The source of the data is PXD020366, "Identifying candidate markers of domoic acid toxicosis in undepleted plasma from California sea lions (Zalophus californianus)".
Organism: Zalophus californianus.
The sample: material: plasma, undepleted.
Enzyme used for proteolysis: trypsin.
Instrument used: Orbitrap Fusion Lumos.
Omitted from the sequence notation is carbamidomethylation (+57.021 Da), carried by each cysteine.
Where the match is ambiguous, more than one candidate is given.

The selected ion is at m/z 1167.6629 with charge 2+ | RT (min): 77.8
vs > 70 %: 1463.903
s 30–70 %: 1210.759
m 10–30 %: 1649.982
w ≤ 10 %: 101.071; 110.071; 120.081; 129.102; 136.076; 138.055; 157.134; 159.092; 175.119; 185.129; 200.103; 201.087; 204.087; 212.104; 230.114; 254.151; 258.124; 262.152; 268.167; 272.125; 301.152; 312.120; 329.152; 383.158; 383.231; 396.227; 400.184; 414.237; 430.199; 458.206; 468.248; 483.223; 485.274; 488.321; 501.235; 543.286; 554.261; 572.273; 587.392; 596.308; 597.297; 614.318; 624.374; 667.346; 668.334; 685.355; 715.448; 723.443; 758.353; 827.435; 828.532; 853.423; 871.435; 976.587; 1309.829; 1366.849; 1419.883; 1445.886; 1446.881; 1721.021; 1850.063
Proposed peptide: ALTQAEAWPGVPTALLQVLLSR
How sure: 99%
PTMs: none
Chemical formula: C107H176N28O30
Explained intensity: 85%
Backbone bonds with an ion: 15 of 21
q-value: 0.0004
Organism: Zalophus californianus
Neutral mass: 2333.311 Da
Order not shown by the fragments: A1-L2, T3-Q4, P12-L15
Fragment assignments: 101.071 -> imm(Q); 157.134 -> a2; 159.092 -> imm(W); 175.119 -> y1; 185.129 -> b2; 200.103 -> int. QA; 201.087 -> int. AE; 212.104 -> int. TQ-H2O; 230.114 -> int. TQ; 254.151 -> int. PGV; 258.124 -> int. AW; 262.152 -> y2; 268.167 -> b3-H2O; 272.125 -> int. AEA; 301.152 -> int. TQA; 383.231 -> int. PTAL; 396.227 -> b4-H2O; 400.184 -> int. QAEA; 414.237 -> b4; 458.206 -> int. AEAW; 468.248 -> b5-NH3; 485.274 -> b5; 488.321 -> y4; 587.392 -> y5; 596.308 -> b6-H2O; 614.318 -> b6; 624.374 -> int. PTALLQ; 667.346 -> b7-H2O; 668.334 -> b7-NH3; 685.355 -> b7; 715.448 -> y6; 723.443 -> y14-H2O++; 828.532 -> y7; 853.423 -> b8-H2O; 871.435 -> b8; 1210.759 -> y11; 1309.829 -> y12; 1366.849 -> y13; 1445.886 -> y14-H2O; 1446.881 -> y14-NH3; 1463.903 -> y14; 1649.982 -> y15; 1721.021 -> y16; 1850.063 -> y17